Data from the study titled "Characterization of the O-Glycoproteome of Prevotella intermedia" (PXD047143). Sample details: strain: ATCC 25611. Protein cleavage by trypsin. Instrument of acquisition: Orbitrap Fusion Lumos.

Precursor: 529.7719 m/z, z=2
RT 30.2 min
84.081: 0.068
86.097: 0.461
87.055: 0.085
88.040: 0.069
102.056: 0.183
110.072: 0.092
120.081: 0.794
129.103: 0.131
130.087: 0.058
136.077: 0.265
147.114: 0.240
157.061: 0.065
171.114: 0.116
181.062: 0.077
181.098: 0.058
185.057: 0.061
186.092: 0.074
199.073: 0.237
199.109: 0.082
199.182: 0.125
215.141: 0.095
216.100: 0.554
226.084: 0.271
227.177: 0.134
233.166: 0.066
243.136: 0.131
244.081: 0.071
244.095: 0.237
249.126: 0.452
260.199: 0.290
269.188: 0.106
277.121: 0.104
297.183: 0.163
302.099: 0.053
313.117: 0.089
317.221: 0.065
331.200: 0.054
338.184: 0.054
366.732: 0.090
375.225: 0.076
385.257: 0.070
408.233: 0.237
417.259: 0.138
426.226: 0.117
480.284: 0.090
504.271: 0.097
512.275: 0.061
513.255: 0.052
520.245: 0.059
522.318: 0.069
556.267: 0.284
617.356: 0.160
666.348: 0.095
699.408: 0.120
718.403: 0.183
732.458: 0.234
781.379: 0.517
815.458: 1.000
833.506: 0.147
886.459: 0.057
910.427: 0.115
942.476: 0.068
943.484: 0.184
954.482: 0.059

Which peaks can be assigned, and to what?
147.11 = y1 +K | 260.20 = y2 +L | 375.23 = y3 +D | 504.27 = y4 +E | 617.36 = y5 +L | 718.40 = y6 +T | 815.46 = y7 +P | 408.23 = y7(2+) | 244.10 = b2 +NE | 129.10 = y1-H2O | 130.09 = y1-NH3 | 226.08 = b2-H2O | 87.06 = a1 | 216.10 = a2 | 556.27 = int. PTLED | 84.08 = K-NH3 immonium | 86.10 = L/I immonium | 88.04 = D immonium | 102.06 = E immonium

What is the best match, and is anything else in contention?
{"NEPTLEDLK": "99%"}
Probably mixed in: FEDGEYGIK (2+), giving 277.12 = b2 | 317.22 = y3 | 480.28 = y4 | 666.35 = y6 | 781.38 = y7 | 910.43 = y8